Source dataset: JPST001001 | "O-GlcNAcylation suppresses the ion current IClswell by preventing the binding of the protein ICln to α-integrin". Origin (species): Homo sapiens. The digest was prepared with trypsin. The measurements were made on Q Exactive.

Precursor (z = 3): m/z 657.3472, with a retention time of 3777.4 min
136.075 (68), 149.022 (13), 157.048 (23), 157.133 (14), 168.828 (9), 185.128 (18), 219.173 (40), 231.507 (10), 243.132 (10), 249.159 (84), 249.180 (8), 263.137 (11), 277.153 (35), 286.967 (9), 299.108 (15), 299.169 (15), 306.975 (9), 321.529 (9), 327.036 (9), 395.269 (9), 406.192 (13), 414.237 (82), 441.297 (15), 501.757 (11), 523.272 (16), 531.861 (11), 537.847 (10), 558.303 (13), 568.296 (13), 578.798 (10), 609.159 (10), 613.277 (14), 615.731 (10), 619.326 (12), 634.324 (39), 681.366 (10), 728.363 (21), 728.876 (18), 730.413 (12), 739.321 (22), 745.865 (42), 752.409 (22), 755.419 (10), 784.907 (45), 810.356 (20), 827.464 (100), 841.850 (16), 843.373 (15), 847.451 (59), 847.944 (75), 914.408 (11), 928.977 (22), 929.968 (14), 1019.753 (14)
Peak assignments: 136.075 -> imm. Y, 249.159 -> a2, 277.153 -> b2, 406.192 -> b3, 414.237 -> y7^2, 619.326 -> y10^2, 730.413 -> y6, 827.464 -> y7, 847.451 -> y14^2, 928.977 -> y15^2
Putative peptide: LYELLTHC(cam)IPPEIIMK, likely, 75%
Measured neutral mass: 1969.020 Da